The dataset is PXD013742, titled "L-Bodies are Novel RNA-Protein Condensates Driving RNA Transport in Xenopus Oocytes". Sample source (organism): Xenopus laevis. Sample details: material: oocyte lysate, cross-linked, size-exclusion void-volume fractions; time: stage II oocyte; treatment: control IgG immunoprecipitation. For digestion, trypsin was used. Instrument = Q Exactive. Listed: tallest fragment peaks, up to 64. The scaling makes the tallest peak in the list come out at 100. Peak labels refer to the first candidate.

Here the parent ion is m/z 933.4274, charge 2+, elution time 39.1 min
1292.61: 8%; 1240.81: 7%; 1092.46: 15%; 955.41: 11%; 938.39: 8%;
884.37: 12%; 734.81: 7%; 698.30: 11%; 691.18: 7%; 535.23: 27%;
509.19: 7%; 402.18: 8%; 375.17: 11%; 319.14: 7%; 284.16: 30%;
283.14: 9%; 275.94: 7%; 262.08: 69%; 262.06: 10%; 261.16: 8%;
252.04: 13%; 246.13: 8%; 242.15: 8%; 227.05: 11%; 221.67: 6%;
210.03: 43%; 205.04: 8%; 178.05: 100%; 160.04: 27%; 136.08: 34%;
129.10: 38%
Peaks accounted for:
| m/z | ion |
|---|---|
| 261.16 | y(2) |
| 535.23 | y(4) |
| 698.30 | y(5) |
| 884.37 | y(6) |
| 955.41 | y(7) |
| 1092.46 | y(8) |
| 262.08 | b(2) |
| 375.17 | b(3) |
| 129.10 | y(1)-18 |
| 938.39 | y(7)-17 |
| 136.08 | Y immonium |
Peptide matches:
* TC(+57.02)LQASLHAWYNC(+57.02)NK, 99%
Formula: C80H120N24O24S2
Calculated monoisotopic mass: 1864.8349 Da
Precursor error: +2.9 ppm
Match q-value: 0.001
From protein: Piwi-like protein 1 (XELAEV_18014073mg, A0A974DSV2)
Neutral mass: 1864.840 Da
Residues the ladder does not order: T1-C2, Q4-L7, N12-C13, N14-K15